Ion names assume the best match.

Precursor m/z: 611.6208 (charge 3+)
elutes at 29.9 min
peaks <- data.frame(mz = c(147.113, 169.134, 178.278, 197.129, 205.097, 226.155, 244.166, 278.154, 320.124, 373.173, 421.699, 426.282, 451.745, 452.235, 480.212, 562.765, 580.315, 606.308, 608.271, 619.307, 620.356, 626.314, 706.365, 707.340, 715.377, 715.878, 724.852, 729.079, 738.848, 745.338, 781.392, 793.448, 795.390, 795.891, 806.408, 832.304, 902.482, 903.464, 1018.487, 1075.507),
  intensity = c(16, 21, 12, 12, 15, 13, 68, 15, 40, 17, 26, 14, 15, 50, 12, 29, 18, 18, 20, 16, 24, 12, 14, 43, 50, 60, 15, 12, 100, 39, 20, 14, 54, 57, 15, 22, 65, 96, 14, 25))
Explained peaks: 147.113 (y1 +K) | 706.365 (y6) | 902.482 (y8 +PV) | 451.745 (y8^2+) | 832.304 (b6)
Suggested sequence: EHC(cam)YNQVPVELSTEK
ID confidence: probable, 90%
Formula: C78H121N21O28S
Calculated mass: 1831.8411 Da
Backbone bonds with an ion: 4 of 14
Protein match: Bifunctional 3'-5' exonuclease/ATP-dependent helicase WRN (WRN, Q14191)
Protein positions: 1088-1102
Taxon: Homo sapiens
Another precursor seems to contribute: FGDPVVQSDMK (2+, m/z 611.79): 205.097 (b2) | 278.154 (y2) | 320.124 (b3) | 480.212 (y4) | 608.271 (y5) | 707.340 (y6) | 806.408 (y7) | 903.464 (y8) | 1018.487 (y9) | 1075.507 (y10)

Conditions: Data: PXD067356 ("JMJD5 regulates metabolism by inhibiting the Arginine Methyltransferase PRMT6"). Species in the dataset: Homo sapiens and Mus musculus. Sample details: genotype: JMJD5 catalytically dead mutant. The proteins were cleaved with trypsin. Fragment spectra were generated by HCD and measured on Orbitrap Fusion Lumos.